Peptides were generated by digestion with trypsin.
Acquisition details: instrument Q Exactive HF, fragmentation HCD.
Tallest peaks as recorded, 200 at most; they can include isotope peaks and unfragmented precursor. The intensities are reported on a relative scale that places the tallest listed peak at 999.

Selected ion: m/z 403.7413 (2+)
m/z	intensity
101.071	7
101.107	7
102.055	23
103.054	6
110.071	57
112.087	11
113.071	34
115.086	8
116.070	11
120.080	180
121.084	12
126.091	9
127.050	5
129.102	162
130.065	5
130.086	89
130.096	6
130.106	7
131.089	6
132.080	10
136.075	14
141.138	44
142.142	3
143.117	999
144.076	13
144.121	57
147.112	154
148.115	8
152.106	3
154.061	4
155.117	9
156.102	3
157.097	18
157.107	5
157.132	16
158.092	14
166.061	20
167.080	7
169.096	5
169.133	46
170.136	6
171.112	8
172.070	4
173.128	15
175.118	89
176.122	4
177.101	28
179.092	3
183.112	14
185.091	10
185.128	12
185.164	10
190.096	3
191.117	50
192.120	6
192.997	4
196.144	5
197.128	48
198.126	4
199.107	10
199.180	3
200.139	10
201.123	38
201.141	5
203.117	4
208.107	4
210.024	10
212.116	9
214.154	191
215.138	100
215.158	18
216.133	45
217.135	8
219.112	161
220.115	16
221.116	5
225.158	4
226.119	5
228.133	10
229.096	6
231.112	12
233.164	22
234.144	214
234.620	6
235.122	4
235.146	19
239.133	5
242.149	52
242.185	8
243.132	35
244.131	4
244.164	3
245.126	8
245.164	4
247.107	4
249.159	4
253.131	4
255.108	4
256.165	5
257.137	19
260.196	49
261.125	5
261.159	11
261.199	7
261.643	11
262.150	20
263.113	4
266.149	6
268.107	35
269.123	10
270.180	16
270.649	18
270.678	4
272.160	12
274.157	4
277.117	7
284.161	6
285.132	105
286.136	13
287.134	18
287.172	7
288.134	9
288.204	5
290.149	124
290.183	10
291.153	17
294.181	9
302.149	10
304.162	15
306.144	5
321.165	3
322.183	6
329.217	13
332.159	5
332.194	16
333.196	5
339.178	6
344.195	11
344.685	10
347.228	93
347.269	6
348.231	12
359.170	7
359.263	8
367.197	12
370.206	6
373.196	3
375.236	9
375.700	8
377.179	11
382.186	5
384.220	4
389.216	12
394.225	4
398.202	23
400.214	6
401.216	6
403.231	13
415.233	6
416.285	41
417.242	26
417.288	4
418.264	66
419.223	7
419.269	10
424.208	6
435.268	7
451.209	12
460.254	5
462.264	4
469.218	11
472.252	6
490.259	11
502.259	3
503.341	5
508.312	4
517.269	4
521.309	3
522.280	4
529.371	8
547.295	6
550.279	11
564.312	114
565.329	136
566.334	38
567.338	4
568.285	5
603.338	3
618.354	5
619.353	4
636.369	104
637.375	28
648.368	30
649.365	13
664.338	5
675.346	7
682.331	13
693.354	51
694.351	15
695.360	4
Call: [Carbamidomethyl]-LAFALSK
Match probability: 90%
PTMs: carbamidomethylation on the N-terminus
Calculated mass: 805.4698 Da
Mass error: -2.2 ppm
Cleavages seen: 6 of 6
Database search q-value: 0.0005
Precursor neutral mass: 805.468 Da
Order not fixed by the main ion series: none
Peaks accounted for: 147.112 is y1 +K | 234.144 is y2 +S | 347.228 is y3 +L | 418.264 is y4 +A | 565.329 is y5 +F | 636.369 is y6 +A | 171.112 is b1 +[Carbamidomethyl]-L | 242.149 is b2 +A | 389.216 is b3 +F | 460.254 is b4 +A | 129.102 is y1-H2O | 130.086 is y1-NH3 | 216.133 is y2-H2O | 329.217 is y3-H2O | 201.123 is y4-NH3 2+ | 618.354 is y6-H2O | 143.117 is a1 | 214.154 is a2 | 157.132 is int. AL-CO | 185.128 is int. AL | 191.117 is int. AF-CO | 219.112 is int. AF | 272.160 is int. ALS | 290.149 is int. AFA | 332.194 is int. FAL | 403.231 is int. AFAL | 101.107 is imm(K) | 120.080 is imm(F) | 121.084 is imm(F) iso1 | 131.089 is y1-NH3 iso1 | 144.121 is a1 iso1 | 148.115 is y1 iso1 | 192.120 is int. AF-CO iso1 | 215.158 is a2 iso1 | 217.135 is y2-H2O iso1 | 220.115 is int. AF iso1 | 235.146 is y2 iso1 | 291.153 is int. AFA iso1 | 333.196 is int. FAL iso1 | 348.231 is y3 iso1 | 419.269 is y4 iso1 | 566.334 is y5 iso1 | 567.338 is y5 iso2 | 619.353 is y6-H2O iso1 | 637.375 is y6 iso1